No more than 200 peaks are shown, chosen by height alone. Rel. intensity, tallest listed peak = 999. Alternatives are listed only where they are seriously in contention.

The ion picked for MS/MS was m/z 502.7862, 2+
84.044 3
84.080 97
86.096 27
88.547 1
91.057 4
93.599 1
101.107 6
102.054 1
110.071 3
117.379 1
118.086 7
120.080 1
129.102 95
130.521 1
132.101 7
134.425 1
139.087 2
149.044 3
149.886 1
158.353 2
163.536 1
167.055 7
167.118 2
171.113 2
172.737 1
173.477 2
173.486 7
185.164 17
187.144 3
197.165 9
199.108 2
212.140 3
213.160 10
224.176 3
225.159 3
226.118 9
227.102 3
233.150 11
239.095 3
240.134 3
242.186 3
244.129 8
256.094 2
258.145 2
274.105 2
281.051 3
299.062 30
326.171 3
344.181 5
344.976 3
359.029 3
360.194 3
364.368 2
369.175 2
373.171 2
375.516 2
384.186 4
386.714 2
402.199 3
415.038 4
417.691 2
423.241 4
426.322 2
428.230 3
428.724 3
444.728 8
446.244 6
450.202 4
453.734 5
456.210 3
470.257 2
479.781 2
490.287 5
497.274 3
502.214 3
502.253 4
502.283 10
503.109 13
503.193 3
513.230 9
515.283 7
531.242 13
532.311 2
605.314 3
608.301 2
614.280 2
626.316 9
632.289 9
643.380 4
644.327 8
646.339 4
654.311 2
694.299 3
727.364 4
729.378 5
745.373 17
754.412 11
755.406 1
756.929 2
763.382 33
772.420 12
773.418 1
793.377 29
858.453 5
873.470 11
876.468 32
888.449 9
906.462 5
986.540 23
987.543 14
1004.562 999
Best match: KLKSEGETI
Posterior probability: 0.70
Other possibilities: KLGTDKETL (0.15)
More than one peptide fits the precursor and some of the fragments.
Fragment matches (first sequence): 84.044 immonium E-H2O, 84.080 immonium K-NH3, 86.096 immonium L/I, 101.107 a1, 102.054 immonium E, 132.101 y1, 224.176 b2-H2O, 225.159 b2-NH3, 233.150 y2, 242.186 b2, 344.181 y3-H2O, 386.714 b7²⁺, 428.230 b8-H2O²⁺, 428.724 b8-NH3²⁺, 643.380 b6, 745.373 y7-H2O, 754.412 b7-H2O, 763.382 y7, 772.420 b7, 773.418 b7 isotope, 858.453 y8-H2O, 873.470 b8, 876.468 y8, 1004.562 precursor
Probable co-eluting peptide: VIM(ox)KSSPEV/2 at m/z 503.27, with 118.086 y1, 213.160 b2, 360.194 b3, 646.339 y6, 793.377 y7, 888.449 b8, 906.462 y8

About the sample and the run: Sample source (organism): Homo sapiens. Recorded for this sample: run type: fraction series; strain: SK-N-MC expressing HLA-A*02:01; material: cells; health: Ewing sarcoma; treatment: untreated; extract: HLA class I peptides (bb7.2 immunoprecipitation); fraction: 3. Digestion protocol: none (no protease). MS/MS acquired on Orbitrap Fusion.